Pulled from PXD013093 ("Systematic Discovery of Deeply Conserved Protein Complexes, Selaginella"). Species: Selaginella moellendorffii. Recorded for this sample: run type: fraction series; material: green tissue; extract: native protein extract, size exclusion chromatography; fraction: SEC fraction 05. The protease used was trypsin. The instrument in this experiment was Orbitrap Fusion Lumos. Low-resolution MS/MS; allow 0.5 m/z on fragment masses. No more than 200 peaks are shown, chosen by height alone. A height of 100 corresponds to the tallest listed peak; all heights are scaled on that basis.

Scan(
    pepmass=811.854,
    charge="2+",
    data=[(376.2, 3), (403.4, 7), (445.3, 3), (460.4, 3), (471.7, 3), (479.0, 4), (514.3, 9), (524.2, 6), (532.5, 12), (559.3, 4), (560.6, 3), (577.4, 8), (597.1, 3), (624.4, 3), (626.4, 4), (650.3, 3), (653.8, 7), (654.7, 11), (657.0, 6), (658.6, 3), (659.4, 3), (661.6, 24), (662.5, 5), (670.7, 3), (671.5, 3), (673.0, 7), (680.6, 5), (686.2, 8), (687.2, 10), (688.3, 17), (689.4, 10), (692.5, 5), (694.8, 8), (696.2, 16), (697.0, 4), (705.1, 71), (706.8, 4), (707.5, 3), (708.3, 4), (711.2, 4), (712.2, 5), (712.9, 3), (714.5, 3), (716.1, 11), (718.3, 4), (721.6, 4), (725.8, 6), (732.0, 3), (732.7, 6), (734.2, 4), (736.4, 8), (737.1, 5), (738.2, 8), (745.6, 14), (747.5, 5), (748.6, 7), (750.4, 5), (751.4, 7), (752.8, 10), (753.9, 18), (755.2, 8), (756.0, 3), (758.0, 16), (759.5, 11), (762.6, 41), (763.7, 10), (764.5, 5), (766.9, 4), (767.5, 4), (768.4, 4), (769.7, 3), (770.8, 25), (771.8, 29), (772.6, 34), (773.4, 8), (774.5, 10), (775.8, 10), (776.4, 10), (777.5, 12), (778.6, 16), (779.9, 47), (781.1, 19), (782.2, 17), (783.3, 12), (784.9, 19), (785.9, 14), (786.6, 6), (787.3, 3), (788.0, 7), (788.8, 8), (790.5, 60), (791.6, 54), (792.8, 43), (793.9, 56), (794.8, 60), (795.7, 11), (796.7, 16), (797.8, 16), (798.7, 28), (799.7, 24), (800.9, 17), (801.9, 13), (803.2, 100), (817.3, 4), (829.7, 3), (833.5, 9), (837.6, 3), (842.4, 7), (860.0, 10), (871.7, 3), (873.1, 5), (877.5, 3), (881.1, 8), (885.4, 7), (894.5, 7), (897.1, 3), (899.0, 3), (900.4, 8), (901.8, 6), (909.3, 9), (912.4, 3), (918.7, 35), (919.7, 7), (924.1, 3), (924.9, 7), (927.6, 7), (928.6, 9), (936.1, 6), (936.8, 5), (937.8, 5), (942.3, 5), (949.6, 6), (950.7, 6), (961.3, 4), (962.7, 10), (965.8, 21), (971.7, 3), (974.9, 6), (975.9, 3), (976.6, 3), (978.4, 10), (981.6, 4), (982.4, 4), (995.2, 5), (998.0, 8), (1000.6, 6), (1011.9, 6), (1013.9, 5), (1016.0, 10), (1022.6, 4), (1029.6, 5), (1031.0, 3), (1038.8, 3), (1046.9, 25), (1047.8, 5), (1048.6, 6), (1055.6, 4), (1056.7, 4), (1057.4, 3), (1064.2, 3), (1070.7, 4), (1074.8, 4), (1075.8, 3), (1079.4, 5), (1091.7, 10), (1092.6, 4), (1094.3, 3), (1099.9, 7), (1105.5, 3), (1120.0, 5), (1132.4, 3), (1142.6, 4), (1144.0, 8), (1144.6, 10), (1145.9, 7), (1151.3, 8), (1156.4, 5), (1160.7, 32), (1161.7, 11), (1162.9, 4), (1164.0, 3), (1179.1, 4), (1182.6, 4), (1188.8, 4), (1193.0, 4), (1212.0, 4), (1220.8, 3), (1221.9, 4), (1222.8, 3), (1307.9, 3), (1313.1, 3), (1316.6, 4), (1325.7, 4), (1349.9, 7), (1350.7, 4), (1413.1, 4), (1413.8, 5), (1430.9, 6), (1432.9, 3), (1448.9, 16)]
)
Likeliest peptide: VDTM[Oxidation]NQQEEEEVR
Posterior probability: 99%
Chemical formula: C63H103N19O29S; Taxon: Selaginella moellendorffii; Observed mass: 1621.693 Da
Peak identities: 403.4 y3; 532.5 y4; 577.4 b5; 654.7 y10^2; 661.6 y5; 662.5 y5 iso1; 705.1 y11^2; 762.6 y12^2; 790.5 y6; 803.2 parent-H2O^2; 833.5 b7; 918.7 y7; 919.7 y7 iso1; 962.7 b8; 1091.7 b9; 1092.6 b9 iso1; 1160.7 y9; 1161.7 y9 iso1; 1448.9 b12